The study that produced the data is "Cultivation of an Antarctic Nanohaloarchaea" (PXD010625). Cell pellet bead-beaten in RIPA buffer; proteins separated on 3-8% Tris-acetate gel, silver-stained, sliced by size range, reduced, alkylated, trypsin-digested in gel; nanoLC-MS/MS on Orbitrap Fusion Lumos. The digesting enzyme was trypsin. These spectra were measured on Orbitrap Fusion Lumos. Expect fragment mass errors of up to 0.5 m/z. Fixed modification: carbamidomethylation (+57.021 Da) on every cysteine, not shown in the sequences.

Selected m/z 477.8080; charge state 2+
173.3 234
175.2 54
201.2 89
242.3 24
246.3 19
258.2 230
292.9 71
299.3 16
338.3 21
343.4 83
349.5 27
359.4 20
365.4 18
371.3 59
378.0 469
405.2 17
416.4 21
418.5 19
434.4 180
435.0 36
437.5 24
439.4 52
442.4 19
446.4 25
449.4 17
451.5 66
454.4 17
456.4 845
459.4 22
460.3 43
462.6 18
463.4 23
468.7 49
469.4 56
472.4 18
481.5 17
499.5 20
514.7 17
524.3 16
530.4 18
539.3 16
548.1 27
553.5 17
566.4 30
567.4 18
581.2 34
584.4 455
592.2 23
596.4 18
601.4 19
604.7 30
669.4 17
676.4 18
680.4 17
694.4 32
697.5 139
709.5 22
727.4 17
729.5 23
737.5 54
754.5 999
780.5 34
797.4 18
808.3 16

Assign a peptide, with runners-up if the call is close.
1) SLAVPLKAR, 0.99

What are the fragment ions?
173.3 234 a2
175.2 54 y1
201.2 89 b2
242.3 24 none
246.3 19 none
258.2 230 none
292.9 71 y5^2
299.3 16 none
338.3 21 none
343.4 83 a4
349.5 27 none
359.4 20 none
365.4 18 none
371.3 59 b4
378.0 469 y7^2
405.2 17 none
416.4 21 none
418.5 19 none
434.4 180 y8^2
435.0 36 none
437.5 24 none
439.4 52 none
442.4 19 none
446.4 25 none
449.4 17 none
451.5 66 none
454.4 17 none
456.4 845 none
459.4 22 none
460.3 43 none
462.6 18 none
463.4 23 none
468.7 49 none
469.4 56 none
472.4 18 none
481.5 17 none
499.5 20 none
514.7 17 none
524.3 16 none
530.4 18 none
539.3 16 none
548.1 27 none
553.5 17 none
566.4 30 none
567.4 18 none
581.2 34 none
584.4 455 y5
592.2 23 none
596.4 18 none
601.4 19 none
604.7 30 none
669.4 17 none
676.4 18 none
680.4 17 none
694.4 32 none
697.5 139 none
709.5 22 b7
727.4 17 none
729.5 23 none
737.5 54 y7-NH3
754.5 999 y7
780.5 34 b8
797.4 18 none
808.3 16 none

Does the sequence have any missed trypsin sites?
1: after K7.